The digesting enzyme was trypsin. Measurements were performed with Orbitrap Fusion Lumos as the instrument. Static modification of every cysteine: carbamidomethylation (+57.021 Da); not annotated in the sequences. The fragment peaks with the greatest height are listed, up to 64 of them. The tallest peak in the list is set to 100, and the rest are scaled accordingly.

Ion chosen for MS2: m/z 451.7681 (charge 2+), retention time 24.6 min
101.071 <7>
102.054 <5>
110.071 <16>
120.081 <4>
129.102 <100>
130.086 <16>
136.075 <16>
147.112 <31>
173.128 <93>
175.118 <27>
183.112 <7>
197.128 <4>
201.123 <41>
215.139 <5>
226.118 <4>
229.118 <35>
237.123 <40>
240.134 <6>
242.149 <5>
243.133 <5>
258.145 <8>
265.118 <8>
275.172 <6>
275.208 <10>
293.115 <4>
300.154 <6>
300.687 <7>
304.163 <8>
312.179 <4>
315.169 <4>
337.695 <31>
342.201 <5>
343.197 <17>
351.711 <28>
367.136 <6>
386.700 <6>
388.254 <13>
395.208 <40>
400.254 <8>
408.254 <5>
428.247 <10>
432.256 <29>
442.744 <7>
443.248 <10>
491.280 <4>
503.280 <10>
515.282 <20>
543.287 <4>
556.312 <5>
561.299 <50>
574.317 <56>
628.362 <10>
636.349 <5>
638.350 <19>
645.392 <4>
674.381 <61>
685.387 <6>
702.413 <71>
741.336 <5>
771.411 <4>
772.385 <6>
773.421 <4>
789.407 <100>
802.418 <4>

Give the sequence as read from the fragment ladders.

The precursor m/z of 451.7681 at charge 2+ translates to a neutral mass of 901.522 Da.

Stepping through the y ions from the C-terminus, beginning from water plus a proton (19.018):
y1 147.112: +128.094 = K
y2 275.172: +128.060 = Q
y3 388.254: +113.082 = L/I
y4 503.280: +115.026 = D
y5 574.317: +71.037 = A
y6 702.413: +128.096 = K
Last y ion to MH+: 200.12 = a gap that fits L/I + S, or T + V (order open)

The b series is read from the N-terminus and starts from a proton (1.007):
b2 201.123: +200.116 = a gap that fits L/I + S, or T + V (order open)
b4 400.254: +199.131 = a gap that fits A + K (order open)
b5 515.282: +115.028 = D
b6 628.362: +113.080 = L/I
Subtract the last b ion from the whole peptide (MH+, less water): 256.16 = a gap that fits K + Q (order open)

These steps get as far as [gap 200.116]KADLQK, leaving the gaps open. L is written for L/I.

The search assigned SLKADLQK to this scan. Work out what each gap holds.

- SL: calculated 200.116, observed 200.116
The whole peptide comes to 901.523 Da, against 901.522 measured.

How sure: very high
Interpreted peaks: y1 = 147.112 | y2 = 275.172 | y3 = 388.254 | y4 = 503.280 | y5 = 574.317 | y6 = 702.413 | y6 2+ = 351.711 | y7 2+ = 408.254 | b2 = 201.123 | b4 = 400.254 | b5 = 515.282 | b5 2+ = 258.145 | b6 = 628.362 | y1-H2O = 129.102 | y1-NH3 = 130.086 | y5-H2O = 556.312 | y6-NH3 = 685.387 | y6-NH3 2+ = 343.197 | b2-H2O = 183.112 | a2 = 173.128 | int ADL = 300.154 | int LKAD = 428.247 | Q immonium = 101.071
Probably co-isolated: IDLEKER, charge 2, m/z 451.75; its peaks: y1 = 175.118 | b2 = 229.118 | y2 = 304.163 | b3 = 342.201 | y3 = 432.256 | y4 = 561.299 | y5 = 674.381 | y6 = 789.407